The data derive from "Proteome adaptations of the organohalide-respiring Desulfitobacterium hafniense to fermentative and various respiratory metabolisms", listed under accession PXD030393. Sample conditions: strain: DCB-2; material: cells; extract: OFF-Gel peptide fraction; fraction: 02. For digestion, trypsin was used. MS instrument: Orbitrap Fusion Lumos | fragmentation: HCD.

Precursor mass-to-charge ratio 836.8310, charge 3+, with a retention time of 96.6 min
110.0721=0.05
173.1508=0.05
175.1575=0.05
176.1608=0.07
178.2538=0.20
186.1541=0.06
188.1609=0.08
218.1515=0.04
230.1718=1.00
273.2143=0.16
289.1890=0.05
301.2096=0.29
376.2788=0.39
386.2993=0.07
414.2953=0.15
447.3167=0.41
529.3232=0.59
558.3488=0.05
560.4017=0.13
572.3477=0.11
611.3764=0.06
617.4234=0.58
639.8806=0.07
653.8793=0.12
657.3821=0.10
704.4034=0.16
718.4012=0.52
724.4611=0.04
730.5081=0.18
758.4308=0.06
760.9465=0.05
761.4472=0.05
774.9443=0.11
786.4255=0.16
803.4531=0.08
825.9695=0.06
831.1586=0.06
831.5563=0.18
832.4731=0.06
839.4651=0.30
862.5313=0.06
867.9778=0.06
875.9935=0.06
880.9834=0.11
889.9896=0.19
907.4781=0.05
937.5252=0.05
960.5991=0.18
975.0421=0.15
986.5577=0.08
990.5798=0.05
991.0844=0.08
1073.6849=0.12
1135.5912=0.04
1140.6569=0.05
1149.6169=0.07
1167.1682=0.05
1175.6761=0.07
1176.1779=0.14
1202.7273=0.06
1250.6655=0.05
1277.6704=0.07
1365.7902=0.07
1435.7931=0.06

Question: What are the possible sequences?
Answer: [TMT6plex]-AIDQEK[TMT6plex]YEIETIGIAK[TMT6plex] - 99%

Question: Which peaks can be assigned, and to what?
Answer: 230.1718: cleaved tag; 529.3232: b3; 617.4234: y4; 718.4012: b8++; 447.3167: y2; 376.2788: y1; 839.4651: b10++; 301.2096: b1; 889.9896: b11++; 730.5081: y5; 831.5563: y6; 960.5991: y7; 273.2143: a1; 786.4255: b5; 975.0421: b13++; 414.2953: b2; 560.4017: y3; 653.8793: b7++; 1073.6849: y8; 572.3477: b6++; 774.9443: b9++; 880.9834: b11-H2O++; 657.3821: b4; 991.0844: y13++ isotope; 386.2993: a2; 1365.7902: y10; 831.1586: precursor-NH3+++; 1435.7931: b8; 1202.7273: y9; 758.4308: a5; 990.5798: y13++; 937.5252: b12-H2O++